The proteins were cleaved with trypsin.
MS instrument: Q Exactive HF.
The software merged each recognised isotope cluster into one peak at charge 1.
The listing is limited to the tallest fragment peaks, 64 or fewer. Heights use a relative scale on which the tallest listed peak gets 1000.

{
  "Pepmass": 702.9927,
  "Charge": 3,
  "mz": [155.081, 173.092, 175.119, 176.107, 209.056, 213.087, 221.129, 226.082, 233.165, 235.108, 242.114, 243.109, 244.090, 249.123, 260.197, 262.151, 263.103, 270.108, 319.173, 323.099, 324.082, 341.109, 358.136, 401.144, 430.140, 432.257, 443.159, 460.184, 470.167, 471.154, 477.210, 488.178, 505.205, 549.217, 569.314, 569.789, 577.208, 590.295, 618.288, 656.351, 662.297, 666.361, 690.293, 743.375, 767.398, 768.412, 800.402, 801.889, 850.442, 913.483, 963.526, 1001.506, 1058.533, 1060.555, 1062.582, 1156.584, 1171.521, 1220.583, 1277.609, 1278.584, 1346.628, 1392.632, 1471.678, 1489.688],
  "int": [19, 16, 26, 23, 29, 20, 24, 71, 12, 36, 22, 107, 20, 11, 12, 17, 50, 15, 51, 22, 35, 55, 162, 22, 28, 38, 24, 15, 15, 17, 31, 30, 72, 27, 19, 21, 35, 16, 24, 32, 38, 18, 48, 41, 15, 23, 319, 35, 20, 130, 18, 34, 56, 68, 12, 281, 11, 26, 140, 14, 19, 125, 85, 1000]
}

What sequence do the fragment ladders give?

The neutral mass is 2105.956 Da for the 3+ precursor at m/z 702.9927.

From a start of water plus a proton (19.018), the y ions read from the C-terminal end:
y1 175.119: +156.101 = R
y2 262.151: +87.032 = S
y3 319.173: +57.022 = G
y4 432.257: +113.084 = L/I
y5 569.314: +137.057 = H
y6 656.351: +87.037 = S
y7 743.375: +87.024 = S
y8 800.402: +57.027 = G
y9 913.483: +113.081 = L/I
y10 1060.555: +147.072 = F
y11 1220.583: +160.028 = C(+57.02)
y12 1277.609: +57.026 = G
y13 1392.632: +115.023 = tentatively D
y14 1489.688: +97.056 = P
MH+ - last y ion: 617.28 = an open gap

b ladder from the N-terminus, baseline proton = 1.007:
b2 243.109: +242.102 = a gap consistent with N + Q
b3 358.136: +115.027 = D
b4 505.205: +147.069 = F
b5 618.288: +113.083 = L/I

What the steps support is <gap 242.102>DFLP<gap 115.023>GC(cam)FLGSSHLGSR; they leave the rest open. Any L could be I.

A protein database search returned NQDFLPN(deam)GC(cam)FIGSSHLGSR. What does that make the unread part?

242.102 = NQ (calculated 242.102)
115.023 = N(deam) (calculated 115.027)
The whole peptide comes to 2105.959 Da, against 2105.956 measured.

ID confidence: firm, 98%
Fragment annotation:
175.119  y1
262.151  y2
319.173  y3
432.257  y4
569.314  y5
656.351  y6
743.375  y7
800.402  y8
913.483  y9
1060.555  y10
1220.583  y11
1277.609  y12
1392.632  y13
1489.688  y14
801.889  y15^2
243.109  b2
358.136  b3
505.205  b4
618.288  b5
1471.678  y14-H2O
226.082  b2-NH3
341.109  b3-NH3
488.178  b4-NH3
477.210  a4
590.295  a5
213.087  internal PN(deam)
235.108  internal DF-CO
263.103  internal DF
270.108  internal PN(deam)G
430.140  internal PN(deam)GC(cam)
577.208  internal PN(deam)GC(cam)F
690.293  internal PN(deam)GC(cam)FI